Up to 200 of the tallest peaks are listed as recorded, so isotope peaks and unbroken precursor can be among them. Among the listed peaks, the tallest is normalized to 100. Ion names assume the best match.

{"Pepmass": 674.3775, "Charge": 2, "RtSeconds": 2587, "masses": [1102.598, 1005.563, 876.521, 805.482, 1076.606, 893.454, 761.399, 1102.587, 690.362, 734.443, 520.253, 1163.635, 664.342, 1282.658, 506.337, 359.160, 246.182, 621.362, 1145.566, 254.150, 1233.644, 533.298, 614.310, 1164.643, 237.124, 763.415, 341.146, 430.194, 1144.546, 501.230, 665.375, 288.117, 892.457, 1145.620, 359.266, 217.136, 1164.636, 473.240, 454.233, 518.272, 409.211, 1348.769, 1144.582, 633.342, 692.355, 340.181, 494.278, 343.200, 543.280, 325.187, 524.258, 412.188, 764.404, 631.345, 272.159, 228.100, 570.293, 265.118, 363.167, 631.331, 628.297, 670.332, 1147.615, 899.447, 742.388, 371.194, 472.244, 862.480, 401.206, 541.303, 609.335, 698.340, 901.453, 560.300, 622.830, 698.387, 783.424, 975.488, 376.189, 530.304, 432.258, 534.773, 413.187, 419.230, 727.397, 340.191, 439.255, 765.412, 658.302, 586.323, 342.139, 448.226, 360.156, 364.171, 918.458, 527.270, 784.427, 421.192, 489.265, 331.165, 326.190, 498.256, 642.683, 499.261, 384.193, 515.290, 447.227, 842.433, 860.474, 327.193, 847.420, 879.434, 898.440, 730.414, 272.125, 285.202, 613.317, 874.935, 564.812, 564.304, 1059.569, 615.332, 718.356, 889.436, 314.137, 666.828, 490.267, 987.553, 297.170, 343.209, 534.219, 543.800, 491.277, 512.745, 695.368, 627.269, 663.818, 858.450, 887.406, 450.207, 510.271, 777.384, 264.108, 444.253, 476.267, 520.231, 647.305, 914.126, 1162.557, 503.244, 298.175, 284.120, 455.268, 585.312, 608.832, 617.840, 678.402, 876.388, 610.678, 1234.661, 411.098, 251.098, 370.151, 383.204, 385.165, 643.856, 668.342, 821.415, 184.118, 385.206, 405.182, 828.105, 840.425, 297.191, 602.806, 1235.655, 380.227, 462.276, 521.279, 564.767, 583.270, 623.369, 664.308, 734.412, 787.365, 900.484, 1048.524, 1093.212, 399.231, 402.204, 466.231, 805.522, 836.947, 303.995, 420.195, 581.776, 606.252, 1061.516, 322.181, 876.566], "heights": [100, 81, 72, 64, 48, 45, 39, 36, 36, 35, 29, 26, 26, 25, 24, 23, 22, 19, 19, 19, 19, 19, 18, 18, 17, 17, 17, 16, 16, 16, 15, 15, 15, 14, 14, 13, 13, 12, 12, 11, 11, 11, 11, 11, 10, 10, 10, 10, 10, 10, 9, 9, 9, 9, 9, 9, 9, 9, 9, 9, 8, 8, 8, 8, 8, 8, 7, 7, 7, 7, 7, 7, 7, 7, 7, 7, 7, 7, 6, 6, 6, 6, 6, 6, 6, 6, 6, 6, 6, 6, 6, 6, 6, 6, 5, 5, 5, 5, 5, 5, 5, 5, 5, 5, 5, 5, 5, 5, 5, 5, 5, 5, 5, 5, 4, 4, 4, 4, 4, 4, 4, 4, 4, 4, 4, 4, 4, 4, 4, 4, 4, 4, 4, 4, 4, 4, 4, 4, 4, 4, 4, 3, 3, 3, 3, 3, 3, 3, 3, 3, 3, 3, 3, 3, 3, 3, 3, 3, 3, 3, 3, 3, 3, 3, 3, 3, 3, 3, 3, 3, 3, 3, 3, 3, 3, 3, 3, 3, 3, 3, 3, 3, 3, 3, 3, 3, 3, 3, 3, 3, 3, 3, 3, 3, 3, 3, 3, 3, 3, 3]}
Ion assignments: 246.182 is y2 +VK | 359.266 is y3 +I | 506.337 is y4 +F | 621.362 is y5 +D | 734.443 is y6 +L | 805.482 is y7 +A | 876.521 is y8 +A | 1005.563 is y9 +E | 1076.606 is y10 +A | 1163.635 is y11 +S | 617.840 is y12^2 +A | 272.159 is b3 +LAS | 343.200 is b4 +A | 472.244 is b5 +E | 543.280 is b6 +A | 614.310 is b7 +A | 727.397 is b8 +L | 842.433 is b9 +D | 1102.587 is b11 +FI | 987.553 is y9-H2O | 494.278 is y9-H2O^2 | 1059.569 is y10-NH3 | 1145.620 is y11-H2O | 608.832 is y12-H2O^2 | 609.335 is y12-NH3^2 | 254.150 is b3-H2O | 325.187 is b4-H2O | 454.233 is b5-H2O | 586.323 is a7 | 665.375 is precursor-H2O^2 | 272.125 is int(AEA) | 288.117 is int(SAE) | 359.160 is int(ASAE) | 371.194 is int(AALD) | 376.189 is int(LDF) | 385.206 is int(EAAL) | 447.227 is int(ALDF) | 1164.636 is y11 isotope | 1164.643 is y11 isotope
Interpretation: LASAEAALDFIVK
Confidence in the match: 99%
PTMs: none | Formula: C62H102N14O19 | Monoisotopic mass: 1346.7446 Da | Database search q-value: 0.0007 | Species: Caulobacter vibrioides | Measured neutral mass: 1346.740 Da | Cleavage: one end was not made by the enzyme | Order not fixed by the main ion series: V12-K13

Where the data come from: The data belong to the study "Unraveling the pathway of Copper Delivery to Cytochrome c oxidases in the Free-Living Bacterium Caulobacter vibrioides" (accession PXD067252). In terms of species, the sample is from Caulobacter vibrioides NA1000. Conditions of this sample: strain: NA1000; material: whole cells. Proteolysis was carried out with trypsin. Note that the instrument was timsTOF Pro.